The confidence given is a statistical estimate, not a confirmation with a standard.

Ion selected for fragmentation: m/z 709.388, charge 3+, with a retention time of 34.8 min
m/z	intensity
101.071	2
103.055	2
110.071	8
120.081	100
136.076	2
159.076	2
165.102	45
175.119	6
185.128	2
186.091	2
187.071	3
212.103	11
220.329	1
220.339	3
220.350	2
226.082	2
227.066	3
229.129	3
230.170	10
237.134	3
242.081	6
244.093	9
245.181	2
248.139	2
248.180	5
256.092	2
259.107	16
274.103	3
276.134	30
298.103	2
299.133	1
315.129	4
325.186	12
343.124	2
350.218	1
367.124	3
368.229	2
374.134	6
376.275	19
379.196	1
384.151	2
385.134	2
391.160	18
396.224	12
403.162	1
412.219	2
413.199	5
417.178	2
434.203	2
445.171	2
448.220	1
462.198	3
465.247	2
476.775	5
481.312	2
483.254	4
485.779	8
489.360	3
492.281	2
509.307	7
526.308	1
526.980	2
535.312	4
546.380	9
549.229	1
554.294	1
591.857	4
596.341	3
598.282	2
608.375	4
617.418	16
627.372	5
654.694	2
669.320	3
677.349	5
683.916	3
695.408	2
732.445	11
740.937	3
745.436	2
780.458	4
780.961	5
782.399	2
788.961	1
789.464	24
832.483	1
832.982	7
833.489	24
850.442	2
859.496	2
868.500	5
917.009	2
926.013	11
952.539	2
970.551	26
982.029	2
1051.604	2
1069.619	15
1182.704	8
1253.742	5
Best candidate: FQDASPNLAIVHTDAGIK[+229.1629] - 99%
Molecular formula: C92[13C]4H153N24[15N]O29 | Matched intensity: 78% | Bonds covered: 16 of 17 | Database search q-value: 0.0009
What each peak is:
376.275	y1
489.360	y2
245.181	y2 2+
546.380	y3
617.418	y4
732.445	y5
833.489	y6
970.551	y7
485.779	y7 2+
1069.619	y8
535.312	y8 2+
1182.704	y9
591.857	y9 2+
1253.742	y10
627.372	y10 2+
683.916	y11 2+
740.937	y12 2+
789.464	y13 2+
832.982	y14 2+
868.500	y15 2+
926.013	y16 2+
276.134	b2
391.160	b3
462.198	b4
549.229	b5
952.539	y7-H2O
476.775	y7-H2O 2+
1051.604	y8-H2O
526.308	y8-H2O 2+
780.458	y13-H2O 2+
859.496	y15-H2O 2+
917.009	y16-H2O 2+
259.107	b2-NH3
374.134	b3-NH3
445.171	b4-NH3
248.139	a2
434.203	a4
159.076	int. AS
185.128	int. LA
187.071	int. DA
212.103	int. PN
237.134	int. VH
244.093	int. QD
256.092	int. DAS-H2O
274.103	int. DAS
299.133	int. SPN
315.129	int. QDA
325.186	int. PNL
350.218	int. IVH
396.224	int. PNLA
412.219	int. SPNL
509.307	int. PNLAI
608.375	int. PNLAIV
101.071	imm. Q
110.071	imm. H
120.081	imm. F
230.170	whole tag
780.961	y13-H2O 2+ M+1

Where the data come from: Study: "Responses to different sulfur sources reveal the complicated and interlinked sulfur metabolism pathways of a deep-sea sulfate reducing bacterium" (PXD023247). The material is from Oceanidesulfovibrio marinus. The sample: run type: fraction series; strain: CS1; material: cells. The enzyme used for digestion was trypsin. Fragmentation by HCD; spectra measured on Q Exactive Plus.